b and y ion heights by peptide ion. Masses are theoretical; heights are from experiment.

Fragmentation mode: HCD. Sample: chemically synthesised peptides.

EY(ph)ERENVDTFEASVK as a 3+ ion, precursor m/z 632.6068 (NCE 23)
add_peak(896.4360, 1.000) "y8"
add_peak(781.4091, 0.770) "y7"
add_peak(680.3614, 0.560) "y6"
add_peak(533.2930, 0.370) "y5"
add_peak(762.3704, 0.220) "y13(2+)"
add_peak(147.1128, 0.200) "y1"
add_peak(901.3088, 0.190) "b6"
add_peak(500.6922, 0.180) "b7(2+)"
add_peak(451.1580, 0.110) "b6(2+)"
add_peak(558.2057, 0.110) "b8(2+)"
add_peak(608.7296, 0.100) "b9(2+)"
add_peak(391.2082, 0.080) "y7(2+)"
add_peak(448.7216, 0.080) "y8(2+)"
add_peak(883.8853, 0.080) "y14(2+)"
add_peak(373.0795, 0.070) "b2"
add_peak(246.1812, 0.050) "y2"

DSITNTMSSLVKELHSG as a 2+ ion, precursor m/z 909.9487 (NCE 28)
add_peak(752.3772, 1.000) "y14(2+)"
add_peak(828.9167, 0.846) "b15(2+)"
add_peak(300.1302, 0.615) "y3"
add_peak(644.8319, 0.615) "y12(2+)"
add_peak(872.4327, 0.615) "b16(2+)"
add_peak(670.3519, 0.539) "y6"
add_peak(1056.5684, 0.461) "y10"
add_peak(1288.6566, 0.461) "y12"
add_peak(417.1980, 0.385) "b4"
add_peak(1187.6089, 0.385) "y11"
add_peak(769.4203, 0.308) "y7"
add_peak(969.5364, 0.308) "y9"
add_peak(542.2569, 0.231) "y5"
add_peak(632.2886, 0.231) "b6"
add_peak(808.9193, 0.231) "y15(2+)"
add_peak(852.4352, 0.231) "y16(2+)"
add_peak(882.5043, 0.231) "y8"
add_peak(316.1503, 0.154) "b3"
add_peak(413.2143, 0.154) "y4"
add_peak(703.8452, 0.154) "b13(2+)"
add_peak(1149.5457, 0.154) "b11"
add_peak(1402.6995, 0.154) "y13"
add_peak(594.3081, 0.077) "y11(2+)"
add_peak(760.3873, 0.077) "b14(2+)"
add_peak(1406.6832, 0.077) "b13"
add_peak(1519.7672, 0.077) "b14"

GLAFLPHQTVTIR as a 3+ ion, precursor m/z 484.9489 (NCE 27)
add_peak(476.2722, 1.000) "y8(2+)"
add_peak(641.8669, 0.550) "y11(2+)"
add_peak(427.7458, 0.260) "y7(2+)"
add_peak(951.5370, 0.240) "y8"
add_peak(171.1128, 0.210) "b2"
add_peak(532.8142, 0.190) "y9(2+)"
add_peak(606.3484, 0.180) "y10(2+)"
add_peak(717.4254, 0.150) "y6"
add_peak(242.1499, 0.080) "b3"
add_peak(589.3668, 0.080) "y5"
add_peak(432.7400, 0.050) "b8(2+)"
add_peak(854.4843, 0.050) "y7"
add_peak(175.1190, 0.020) "y1"
add_peak(389.2507, 0.020) "y3"
add_peak(488.3191, 0.020) "y4"
add_peak(1064.6211, 0.010) "y9"

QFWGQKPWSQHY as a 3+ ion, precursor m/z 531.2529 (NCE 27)
add_peak(565.7725, 1.000) "y9(2+)"
add_peak(658.8122, 0.780) "y10(2+)"
add_peak(817.3628, 0.580) "y6"
add_peak(409.1850, 0.300) "y6(2+)"
add_peak(473.2325, 0.220) "y7(2+)"
add_peak(319.1401, 0.170) "y2"
add_peak(182.0812, 0.150) "y1"
add_peak(534.2307, 0.150) "y4"
add_peak(276.1343, 0.110) "b2"
add_peak(720.3100, 0.100) "y5"
add_peak(732.3464, 0.090) "y11(2+)"
add_peak(945.4577, 0.060) "y7"
add_peak(519.2350, 0.050) "b4"
add_peak(537.2618, 0.050) "y8(2+)"
add_peak(462.2136, 0.030) "b3"
add_peak(705.8387, 0.030) "b11(2+)"
add_peak(447.1987, 0.020) "y3"
add_peak(573.2800, 0.020) "b9(2+)"
add_peak(1130.5377, 0.020) "y9"

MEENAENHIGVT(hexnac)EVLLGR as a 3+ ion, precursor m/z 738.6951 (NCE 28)
add_peak(261.0904, 1.000) "b2"
add_peak(1068.4415, 0.890) "b9"
add_peak(955.3574, 0.670) "b8"
add_peak(458.3085, 0.650) "y4"
add_peak(232.1404, 0.540) "y2"
add_peak(977.4974, 0.400) "y16(2+)"
add_peak(345.2245, 0.380) "y3"
add_peak(557.3770, 0.350) "y5"
add_peak(575.2130, 0.340) "b5"
add_peak(390.1329, 0.330) "b3"
add_peak(1224.5314, 0.300) "b11"
add_peak(175.1190, 0.290) "y1"
add_peak(686.4196, 0.290) "y6"
add_peak(1146.6365, 0.280) "y9"
add_peak(1089.6150, 0.240) "y8"
add_peak(818.2985, 0.130) "b7"
add_peak(504.1759, 0.120) "b4"
add_peak(478.1823, 0.110) "b8(2+)"
add_peak(545.3112, 0.110) "y8(2+)"
add_peak(704.2556, 0.110) "b6"
add_peak(912.9761, 0.110) "y15(2+)"
add_peak(1042.0188, 0.110) "y17(2+)"
add_peak(1125.4629, 0.100) "b10"

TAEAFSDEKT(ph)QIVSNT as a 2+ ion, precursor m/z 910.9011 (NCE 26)
add_peak(1401.5934, 1.000) "b12"
add_peak(321.1405, 0.690) "y3"
add_peak(1500.6617, 0.570) "b13"
add_peak(302.1347, 0.550) "b3"
add_peak(373.1718, 0.540) "b4"
add_peak(701.3003, 0.470) "b12(2+)"
add_peak(420.2089, 0.450) "y4"
add_peak(234.1084, 0.410) "y2"
add_peak(644.7583, 0.380) "b11(2+)"
add_peak(1288.5093, 0.380) "b11"
add_peak(173.0921, 0.360) "b2"
add_peak(1301.5620, 0.290) "y11"
add_peak(1448.6305, 0.280) "y12"
add_peak(520.2402, 0.260) "b5"
add_peak(851.3720, 0.260) "b15(2+)"
add_peak(750.8345, 0.250) "b13(2+)"
add_peak(1587.6938, 0.220) "b14"
add_peak(979.4367, 0.210) "b9"
add_peak(970.4605, 0.200) "y8"
add_peak(722.2991, 0.190) "b7"

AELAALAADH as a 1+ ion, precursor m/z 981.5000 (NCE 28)
add_peak(413.1779, 1.000) "y4"
add_peak(456.2453, 0.790) "b5"
add_peak(342.1408, 0.700) "y3"
add_peak(569.3293, 0.660) "b6"
add_peak(640.3665, 0.660) "b7"
add_peak(526.2620, 0.540) "y5"
add_peak(597.2991, 0.380) "y6"
add_peak(385.2082, 0.330) "b4"
add_peak(271.1037, 0.320) "y2"
add_peak(711.4036, 0.310) "b8"
add_peak(156.0768, 0.290) "y1"
add_peak(826.4305, 0.250) "b9"
add_peak(781.4203, 0.220) "y8"
add_peak(314.1711, 0.210) "b3"
add_peak(668.3362, 0.180) "y7"
add_peak(201.0870, 0.050) "b2"
add_peak(910.4629, 0.020) "y9"

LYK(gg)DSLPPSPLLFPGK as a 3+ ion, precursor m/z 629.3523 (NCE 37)
add_peak(301.1870, 1.000) "y3"
add_peak(448.2554, 0.380) "y4"
add_peak(526.8106, 0.300) "y10(2+)"
add_peak(771.4763, 0.280) "y7"
add_peak(558.2902, 0.240) "b9(2+)"
add_peak(955.5612, 0.240) "y9"
add_peak(834.4356, 0.230) "b6"
add_peak(204.1343, 0.170) "y2"
add_peak(147.1128, 0.150) "y1"
add_peak(519.2925, 0.120) "b3"
add_peak(561.3395, 0.120) "y5"
add_peak(721.3515, 0.120) "b5"
add_peak(386.2418, 0.110) "y7(2+)"
add_peak(1052.6139, 0.110) "y10"
add_peak(858.5084, 0.100) "y8"
add_peak(674.4236, 0.080) "y6"
add_peak(478.2842, 0.060) "y9(2+)"
add_peak(277.1547, 0.050) "b2"
add_peak(634.3195, 0.050) "b4"
add_peak(684.3821, 0.020) "y13(2+)"
add_peak(281.1734, 0.010) "y5(2+)"
add_peak(466.2478, 0.010) "b7(2+)"

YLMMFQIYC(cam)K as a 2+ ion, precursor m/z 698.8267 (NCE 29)
add_peak(1120.4988, 1.000) "y8"
add_peak(277.1547, 0.870) "b2"
add_peak(858.4178, 0.590) "y6"
add_peak(989.4583, 0.560) "y7"
add_peak(470.2068, 0.330) "y3"
add_peak(583.2908, 0.250) "y4"
add_peak(307.1435, 0.230) "y2"
add_peak(408.1952, 0.230) "b3"
add_peak(711.3494, 0.210) "y5"
add_peak(1233.5829, 0.110) "y9"
add_peak(147.1128, 0.090) "y1"
add_peak(814.3626, 0.030) "b6"
add_peak(539.2357, 0.020) "b4"

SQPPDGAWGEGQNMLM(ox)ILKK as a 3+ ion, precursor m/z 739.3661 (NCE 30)
add_peak(1001.0002, 1.000) "y18(2+)"
add_peak(216.0979, 0.563) "b2"
add_peak(952.4739, 0.250) "y17(2+)"
add_peak(761.4954, 0.113) "y6"
add_peak(147.1128, 0.088) "y1"
add_peak(275.2078, 0.088) "y2"
add_peak(648.4113, 0.088) "y5"
add_peak(846.4340, 0.088) "y15(2+)"
add_peak(892.5358, 0.062) "y7"
add_peak(1006.5788, 0.062) "y8"
add_peak(388.2918, 0.050) "y3"
add_peak(782.4047, 0.050) "y13(2+)"
add_peak(903.9475, 0.050) "y16(2+)"
add_peak(501.3759, 0.038) "y4"
add_peak(313.1506, 0.025) "b3"
add_peak(596.3331, 0.025) "y10(2+)"
add_peak(1191.6588, 0.025) "y10"
add_peak(689.3651, 0.013) "y12(2+)"
add_peak(1377.7229, 0.013) "y12"

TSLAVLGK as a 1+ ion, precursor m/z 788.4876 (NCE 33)
add_peak(373.2082, 1.000) "b4"
add_peak(317.2183, 0.620) "y3"
add_peak(302.1711, 0.380) "b3"
add_peak(472.2766, 0.380) "b5"
add_peak(204.1343, 0.270) "y2"
add_peak(416.2867, 0.260) "y4"
add_peak(487.3239, 0.150) "y5"
add_peak(147.1128, 0.090) "y1"
add_peak(600.4079, 0.080) "y6"
add_peak(585.3607, 0.070) "b6"
add_peak(189.0870, 0.050) "b2"
add_peak(687.4399, 0.020) "y7"
add_peak(642.3821, 0.010) "b7"

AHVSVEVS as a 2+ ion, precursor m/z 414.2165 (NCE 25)
add_peak(623.3148, 1.000) "b6"
add_peak(106.0499, 0.360) "y1"
add_peak(722.3832, 0.240) "b7"
add_peak(205.1183, 0.140) "y2"
add_peak(308.1717, 0.120) "b3"
add_peak(494.2722, 0.110) "b5"
add_peak(209.1033, 0.070) "b2"
add_peak(395.2037, 0.050) "b4"
add_peak(312.1610, 0.040) "b6(2+)"

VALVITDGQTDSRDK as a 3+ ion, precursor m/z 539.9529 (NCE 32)
add_peak(618.2968, 1.000) "y11(2+)"
add_peak(561.7547, 0.630) "y10(2+)"
add_peak(667.8309, 0.570) "y12(2+)"
add_peak(171.1128, 0.460) "b2"
add_peak(724.3730, 0.460) "y13(2+)"
add_peak(284.1969, 0.410) "b3"
add_peak(1122.5022, 0.370) "y10"
add_peak(906.4276, 0.270) "y8"
add_peak(759.8915, 0.260) "y14(2+)"
add_peak(1021.4545, 0.240) "y9"
add_peak(721.3475, 0.210) "y6"
add_peak(453.7174, 0.200) "y8(2+)"
add_peak(505.2729, 0.160) "y4"
add_peak(511.2309, 0.140) "y9(2+)"
add_peak(1235.5862, 0.130) "y11"
add_peak(620.2998, 0.080) "y5"
add_peak(383.2653, 0.070) "b4"
add_peak(147.1128, 0.060) "y1"
add_peak(849.4061, 0.060) "y7"
add_peak(262.1397, 0.010) "y2"

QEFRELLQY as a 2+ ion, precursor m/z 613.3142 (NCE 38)
add_peak(916.4887, 1.000) "b7"
add_peak(803.4046, 0.987) "b6"
add_peak(182.0812, 0.895) "y1"
add_peak(690.3206, 0.671) "b5"
add_peak(968.5200, 0.368) "y7"
add_peak(1044.5472, 0.184) "b8"
add_peak(561.2780, 0.171) "b4"
add_peak(310.1397, 0.132) "y2"
add_peak(258.1085, 0.105) "b2"
add_peak(1097.5626, 0.092) "y8"
add_peak(345.6639, 0.079) "b5(2+)"
add_peak(458.7480, 0.079) "b7(2+)"
add_peak(821.4516, 0.079) "y6"
add_peak(402.2060, 0.053) "b6(2+)"
add_peak(522.7773, 0.039) "b8(2+)"
add_peak(405.1768, 0.026) "b3"